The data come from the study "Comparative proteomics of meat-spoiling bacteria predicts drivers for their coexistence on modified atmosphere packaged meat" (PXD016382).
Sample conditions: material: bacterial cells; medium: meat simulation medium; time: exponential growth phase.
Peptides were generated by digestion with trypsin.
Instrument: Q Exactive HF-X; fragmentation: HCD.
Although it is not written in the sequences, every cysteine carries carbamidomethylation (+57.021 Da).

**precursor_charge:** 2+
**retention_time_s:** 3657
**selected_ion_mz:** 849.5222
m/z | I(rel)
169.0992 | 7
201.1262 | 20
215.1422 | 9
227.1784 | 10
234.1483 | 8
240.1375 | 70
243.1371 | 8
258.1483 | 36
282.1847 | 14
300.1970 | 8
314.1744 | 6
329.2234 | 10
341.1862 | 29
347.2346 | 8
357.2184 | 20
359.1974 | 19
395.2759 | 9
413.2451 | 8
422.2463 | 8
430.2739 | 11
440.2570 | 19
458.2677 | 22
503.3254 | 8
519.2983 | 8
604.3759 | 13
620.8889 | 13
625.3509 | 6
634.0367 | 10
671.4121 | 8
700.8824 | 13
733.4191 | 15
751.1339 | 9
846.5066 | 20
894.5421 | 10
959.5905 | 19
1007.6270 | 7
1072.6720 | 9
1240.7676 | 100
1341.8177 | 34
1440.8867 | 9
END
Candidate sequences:
1) GTVVTPALLIETGVISK, secure, 99%
Precursor mass error: +19.0 ppm | Matched intensity: 79% | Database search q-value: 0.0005 | Measured neutral mass: 1697.030 Da | Specificity: one end was not made by the enzyme | Order not fixed by the main ion series: G1-V3, P6-A7, G13-V14, S16-K17
Explained peaks: 234.1483 -> y2 | 347.2346 -> y3 | 503.3254 -> y5 | 604.3759 -> y6 | 733.4191 -> y7 | 846.5066 -> y8 | 959.5905 -> y9 | 1072.6720 -> y10 | 1240.7676 -> y12 | 620.8889 -> y12++ | 1341.8177 -> y13 | 671.4121 -> y13++ | 1440.8867 -> y14 | 258.1483 -> b3 | 357.2184 -> b4 | 458.2677 -> b5 | 329.2234 -> y3-H2O | 240.1375 -> b3-H2O | 440.2570 -> b5-H2O | 430.2739 -> a5 | 169.0992 -> PA internal | 201.1262 -> TV internal | 215.1422 -> IE-CO internal | 227.1784 -> LL internal | 243.1371 -> IE internal | 282.1847 -> PAL internal | 300.1970 -> TVV internal